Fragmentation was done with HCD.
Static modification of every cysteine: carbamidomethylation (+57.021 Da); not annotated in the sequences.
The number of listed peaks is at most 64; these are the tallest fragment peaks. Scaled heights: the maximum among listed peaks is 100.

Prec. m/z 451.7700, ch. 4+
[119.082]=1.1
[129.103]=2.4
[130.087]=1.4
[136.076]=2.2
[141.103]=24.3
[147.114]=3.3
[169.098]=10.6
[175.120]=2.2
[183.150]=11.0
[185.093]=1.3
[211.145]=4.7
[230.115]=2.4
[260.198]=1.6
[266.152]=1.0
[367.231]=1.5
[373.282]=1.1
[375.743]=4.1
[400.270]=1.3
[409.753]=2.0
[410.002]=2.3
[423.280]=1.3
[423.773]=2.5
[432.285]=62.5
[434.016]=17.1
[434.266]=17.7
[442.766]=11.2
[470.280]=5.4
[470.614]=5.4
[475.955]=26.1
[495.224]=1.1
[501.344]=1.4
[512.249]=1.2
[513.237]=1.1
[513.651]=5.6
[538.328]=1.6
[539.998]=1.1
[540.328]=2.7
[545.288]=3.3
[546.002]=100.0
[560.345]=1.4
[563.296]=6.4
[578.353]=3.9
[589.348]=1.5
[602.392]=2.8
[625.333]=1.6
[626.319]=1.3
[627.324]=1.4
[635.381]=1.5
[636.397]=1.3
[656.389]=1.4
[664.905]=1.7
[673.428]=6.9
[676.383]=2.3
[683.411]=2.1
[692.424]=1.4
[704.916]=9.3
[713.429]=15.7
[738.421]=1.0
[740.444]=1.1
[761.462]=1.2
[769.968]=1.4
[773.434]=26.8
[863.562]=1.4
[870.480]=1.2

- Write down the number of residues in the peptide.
  It contains 16 residues.

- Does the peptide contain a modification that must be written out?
  No, none to report.

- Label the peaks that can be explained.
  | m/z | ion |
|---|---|
| 141.10 | a2 |
| 169.10 | b2 |
| 175.12 | y1 |
| 183.15 | internal PL-CO |
| 211.15 | internal PL |
| 266.15 | b3 |
| 367.23 | y6-NH3²⁺ |
| 375.74 | y6²⁺ |
| 400.27 | y3 |
| 409.75 | y14⁴⁺ |
| 410.00 | y14⁴⁺ M+1 |
| 423.77 | y7-NH3²⁺ |
| 432.29 | y7²⁺ |
| 434.02 | y15⁴⁺ |
| 434.27 | y15⁴⁺ M+1 |
| 475.96 | y12³⁺ |
| 513.65 | y13³⁺ |
| 538.33 | y9²⁺ |
| 546.00 | y14³⁺ |
| 563.30 | internal PPRPD |
| 578.35 | y15³⁺ |
| 636.40 | y5-NH3 |
| 656.39 | y11-NH3²⁺ |
| 664.91 | y11²⁺ |
| 676.38 | internal PPRPDL |
| 704.92 | y12-NH3²⁺ |
| 713.43 | y12²⁺ |
| 761.46 | y13-NH3²⁺ |
| 769.97 | y13²⁺ |
| 863.56 | y7 |

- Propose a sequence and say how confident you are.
  APPLPPRPDLPPRKPR
Certainty: 0.90